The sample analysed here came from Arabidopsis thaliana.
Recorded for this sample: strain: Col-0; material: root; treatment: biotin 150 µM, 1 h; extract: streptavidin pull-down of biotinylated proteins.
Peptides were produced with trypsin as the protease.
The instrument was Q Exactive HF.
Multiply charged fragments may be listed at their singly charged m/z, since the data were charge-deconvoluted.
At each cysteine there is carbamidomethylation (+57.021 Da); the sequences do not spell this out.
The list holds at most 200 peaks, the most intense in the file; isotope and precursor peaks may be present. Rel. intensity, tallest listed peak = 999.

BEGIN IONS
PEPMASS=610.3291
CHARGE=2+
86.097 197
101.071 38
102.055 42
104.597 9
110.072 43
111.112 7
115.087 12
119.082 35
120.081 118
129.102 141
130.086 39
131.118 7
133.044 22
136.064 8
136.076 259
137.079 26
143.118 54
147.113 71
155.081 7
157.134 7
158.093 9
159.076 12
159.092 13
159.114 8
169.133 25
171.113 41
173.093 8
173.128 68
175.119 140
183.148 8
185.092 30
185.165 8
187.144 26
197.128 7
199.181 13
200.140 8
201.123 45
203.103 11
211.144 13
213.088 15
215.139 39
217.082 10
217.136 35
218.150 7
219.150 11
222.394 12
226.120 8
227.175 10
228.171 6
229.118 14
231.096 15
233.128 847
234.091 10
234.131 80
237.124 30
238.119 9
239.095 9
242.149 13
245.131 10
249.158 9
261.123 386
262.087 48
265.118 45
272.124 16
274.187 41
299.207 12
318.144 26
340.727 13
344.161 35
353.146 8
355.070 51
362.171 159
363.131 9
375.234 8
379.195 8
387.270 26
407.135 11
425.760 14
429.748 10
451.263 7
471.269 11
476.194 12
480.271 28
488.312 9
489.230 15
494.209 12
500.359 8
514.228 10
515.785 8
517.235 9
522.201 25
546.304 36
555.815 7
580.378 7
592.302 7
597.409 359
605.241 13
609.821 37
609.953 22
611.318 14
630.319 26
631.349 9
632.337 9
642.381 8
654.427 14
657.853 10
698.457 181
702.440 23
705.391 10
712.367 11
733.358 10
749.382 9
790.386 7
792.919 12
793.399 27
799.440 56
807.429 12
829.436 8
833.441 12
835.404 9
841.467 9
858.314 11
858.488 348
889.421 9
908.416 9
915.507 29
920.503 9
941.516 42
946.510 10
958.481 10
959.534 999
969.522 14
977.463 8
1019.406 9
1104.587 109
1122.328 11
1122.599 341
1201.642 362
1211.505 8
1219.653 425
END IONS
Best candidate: PYTCTPLIVR
Assignment confidence: 99%
Alternative assignments: none close
PTMs: only the fixed ones | Theoretical neutral mass: 1218.6431 Da | Share of listed intensity explained: 70% | Bonds covered: 9 of 9 | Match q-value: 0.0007 | Neutral mass: 1218.644 Da | Order taken from the database: none
Peak annotations: 86.097 [L/I immonium]; 133.044 [C(cam) immonium]; 136.076 [Y immonium]; 137.079 [Y immonium isotope]; 158.093 [y(1)-NH3+]; 175.119 [y(1)+]; 183.148 [int. PL-CO]; 199.181 [int. LI-CO]; 211.144 [int. PL]; 227.175 [int. LI]; 233.128 [a(2)+]; 234.091 [int. TC-CO]; 234.131 [a(2)+ isotope]; 237.124 [int. YT-CO]; 261.123 [b(2)+]; 262.087 [int. TC]; 265.118 [int. YT]; 274.187 [y(2)+]; 299.207 [y(5)++]; 340.727 [y(6)-H2O++]; 344.161 [b(3)-H2O+]; 362.171 [b(3)+]; 363.131 [int. TCT]; 387.270 [y(3)+]; 429.748 [y(7)++]; 471.269 [y(8)-H2O++]; 480.271 [y(8)++]; 494.209 [a(4)+]; 500.359 [y(4)+]; 522.201 [b(4)+]; 580.378 [y(5)-NH3+]; 597.409 [y(5)+]; 605.241 [b(5)-H2O+]; 698.457 [y(6)+]; 841.467 [y(7)-NH3+]; 858.488 [y(7)+]; 941.516 [y(8)-H2O+]; 959.534 [y(8)+]; 1104.587 [y(9)-H2O+]; 1122.599 [y(9)+]; 1219.653 [precursor+]